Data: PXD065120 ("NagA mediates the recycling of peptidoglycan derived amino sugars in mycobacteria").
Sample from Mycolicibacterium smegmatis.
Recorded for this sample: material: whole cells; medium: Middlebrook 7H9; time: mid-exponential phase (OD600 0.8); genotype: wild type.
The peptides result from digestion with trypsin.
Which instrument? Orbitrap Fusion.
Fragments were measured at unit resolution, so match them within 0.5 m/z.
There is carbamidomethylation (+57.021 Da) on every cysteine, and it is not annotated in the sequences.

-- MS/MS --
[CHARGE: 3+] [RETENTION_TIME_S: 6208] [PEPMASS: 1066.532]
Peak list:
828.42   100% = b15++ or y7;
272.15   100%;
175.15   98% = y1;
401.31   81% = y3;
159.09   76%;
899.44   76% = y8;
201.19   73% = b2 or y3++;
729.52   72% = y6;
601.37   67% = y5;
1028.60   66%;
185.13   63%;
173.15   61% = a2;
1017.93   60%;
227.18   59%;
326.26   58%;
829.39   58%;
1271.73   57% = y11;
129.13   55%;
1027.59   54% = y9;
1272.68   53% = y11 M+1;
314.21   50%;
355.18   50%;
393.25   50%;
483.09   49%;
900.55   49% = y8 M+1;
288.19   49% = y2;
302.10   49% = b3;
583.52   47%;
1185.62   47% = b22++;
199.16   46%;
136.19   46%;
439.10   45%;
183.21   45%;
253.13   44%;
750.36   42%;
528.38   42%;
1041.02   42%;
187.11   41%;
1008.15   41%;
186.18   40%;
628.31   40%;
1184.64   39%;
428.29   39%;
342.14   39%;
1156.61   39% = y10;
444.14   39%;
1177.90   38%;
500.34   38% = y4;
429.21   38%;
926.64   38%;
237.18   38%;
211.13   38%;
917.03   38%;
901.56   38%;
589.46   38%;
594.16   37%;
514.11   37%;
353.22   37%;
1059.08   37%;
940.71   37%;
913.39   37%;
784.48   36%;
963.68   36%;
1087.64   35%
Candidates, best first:
1) AETPEQQQLSLLDDSDGVDEQAVQTVILR	99%
Calculated mass: 3196.5735 Da; Explained intensity: 33%; From protein: DNA polymerase I (polA, I7G3P9); Position in protein: 453-481; Species: Mycolicibacterium smegmatis; Order taken from the database: A1-T3, P4-V18